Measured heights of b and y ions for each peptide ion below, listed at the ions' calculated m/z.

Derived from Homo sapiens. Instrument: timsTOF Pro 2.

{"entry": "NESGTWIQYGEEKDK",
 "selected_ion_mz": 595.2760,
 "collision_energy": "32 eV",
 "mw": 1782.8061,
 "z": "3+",
 "ms2": [[244.093, 29.61, "b2+"], [260.142, 32.89, "y4++"], [390.235, 22.50, "y3+"], [434.706, 89.40, "y7++"], [489.194, 10.58, "b5+"], [498.735, 31.35, "y8++"], [519.277, 25.20, "y4+"], [555.277, 32.69, "y9++"], [648.317, 27.69, "y10++"], [648.320, 12.30, "y5+"], [675.273, 17.31, "b6+"], [698.841, 76.71, "y11++"], [705.341, 42.31, "y6+"], [727.352, 43.65, "y12++"], [761.844, 31.15, "b13++"], [770.868, 100.00, "y13++"], [788.357, 16.92, "b7+"], [819.358, 9.04, "b14++"], [835.389, 33.84, "y14++"], [868.405, 64.79, "y7+"], [996.463, 18.85, "y8+"], [1109.547, 16.74, "y9+"], [1295.627, 18.65, "y10+"]]}

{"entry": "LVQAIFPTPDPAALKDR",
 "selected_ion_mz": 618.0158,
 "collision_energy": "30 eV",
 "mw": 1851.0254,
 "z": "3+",
 "ms2": [[341.218, 87.01, "b3+"], [385.730, 85.94, "y7++"], [412.255, 76.22, "b4+"], [443.243, 100.00, "y8++"], [491.769, 89.75, "y9++"], [525.340, 76.22, "b5+"], [590.820, 83.25, "y11++"], [664.354, 87.55, "y12++"], [672.408, 61.62, "b6+"], [720.896, 62.16, "y13++"], [756.414, 56.74, "y14++"], [770.452, 91.36, "y7+"], [820.444, 55.13, "y15++"], [870.508, 31.88, "b8+"], [885.479, 34.06, "y8+"], [982.532, 46.48, "y9+"]]}

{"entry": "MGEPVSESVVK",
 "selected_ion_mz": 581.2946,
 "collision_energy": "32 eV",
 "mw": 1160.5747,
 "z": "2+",
 "ms2": [[246.181, 57.67, "y2+"], [318.112, 51.07, "b3+"], [345.250, 29.52, "y3+"], [415.165, 36.62, "b4+"], [432.282, 41.80, "y4+"], [514.233, 38.79, "b5+"], [561.324, 16.39, "y5+"], [648.356, 100.00, "y6+"], [747.425, 28.42, "y7+"], [844.477, 72.95, "y8+"], [973.520, 27.59, "y9+"], [1030.542, 45.90, "y10+"]]}

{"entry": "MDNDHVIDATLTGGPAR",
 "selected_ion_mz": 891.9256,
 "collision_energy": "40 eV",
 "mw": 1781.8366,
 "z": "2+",
 "ms2": [[400.230, 22.63, "y4+"], [476.145, 24.28, "b4+"], [558.299, 95.90, "y6+"], [613.203, 59.67, "b5+"], [712.272, 37.04, "b6+"], [843.468, 27.15, "y9+"], [940.383, 9.47, "b8+"], [958.495, 43.21, "y10+"], [1071.579, 100.00, "y11+"], [1112.468, 4.11, "b10+"]]}